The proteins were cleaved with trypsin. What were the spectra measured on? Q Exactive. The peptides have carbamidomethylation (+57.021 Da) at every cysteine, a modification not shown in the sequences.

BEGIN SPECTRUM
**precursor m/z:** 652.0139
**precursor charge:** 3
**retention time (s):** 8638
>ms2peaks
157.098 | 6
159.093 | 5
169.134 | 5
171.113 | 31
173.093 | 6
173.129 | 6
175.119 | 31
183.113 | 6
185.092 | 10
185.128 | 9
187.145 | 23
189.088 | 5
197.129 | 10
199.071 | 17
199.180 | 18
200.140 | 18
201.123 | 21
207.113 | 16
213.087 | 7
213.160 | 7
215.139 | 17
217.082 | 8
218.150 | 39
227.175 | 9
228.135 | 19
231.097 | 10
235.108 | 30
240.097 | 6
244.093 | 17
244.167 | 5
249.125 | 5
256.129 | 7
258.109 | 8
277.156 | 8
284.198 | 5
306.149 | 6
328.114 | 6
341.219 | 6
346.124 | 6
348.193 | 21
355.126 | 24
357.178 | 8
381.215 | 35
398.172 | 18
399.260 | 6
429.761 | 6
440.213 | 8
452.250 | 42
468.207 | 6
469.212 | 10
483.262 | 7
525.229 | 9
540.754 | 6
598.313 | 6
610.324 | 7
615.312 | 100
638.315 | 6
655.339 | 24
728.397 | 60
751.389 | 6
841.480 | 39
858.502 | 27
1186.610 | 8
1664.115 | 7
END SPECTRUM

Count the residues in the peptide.
Length: 17 residues.

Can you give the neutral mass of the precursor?
Computed: 1953.020 Da. Method: (m/z − 1.00728) × 3.

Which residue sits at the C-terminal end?
It is lysine (K).

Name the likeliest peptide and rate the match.
1. GLQENLLDTELIYAYAK (0.99)

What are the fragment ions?
m/z 171.113: b2
m/z 189.088: int(DT-28)
m/z 199.071: int(DT-18)
m/z 199.180: int(LL-28)
m/z 200.140: y2-18
m/z 201.123: y2-17
m/z 207.113: int(YA-28)
m/z 213.087: int(TE-18)
m/z 217.082: int(DT)
m/z 218.150: y2
m/z 227.175: int(LL)
m/z 228.135: int(NL)
m/z 231.097: int(TE)
m/z 235.108: int(YA)
m/z 240.097: int(QE-18)
m/z 244.093: int(EN)
m/z 258.109: int(QE)
m/z 277.156: int(IY)
m/z 328.114: int(DTE-18)
m/z 341.219: int(NLL)
m/z 346.124: int(DTE)
m/z 348.193: int(IYA)
m/z 357.178: int(ENL)
m/z 381.215: y3
m/z 398.172: int(YAY)
m/z 452.250: y4
m/z 525.229: b5-17
m/z 615.312: y5
m/z 638.315: b6-17
m/z 655.339: b6
m/z 728.397: y6
m/z 751.389: b7-17
m/z 841.480: y7
m/z 1186.610: y10

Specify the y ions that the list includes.
y2, y3, y4, y5, y6, y7 and y10.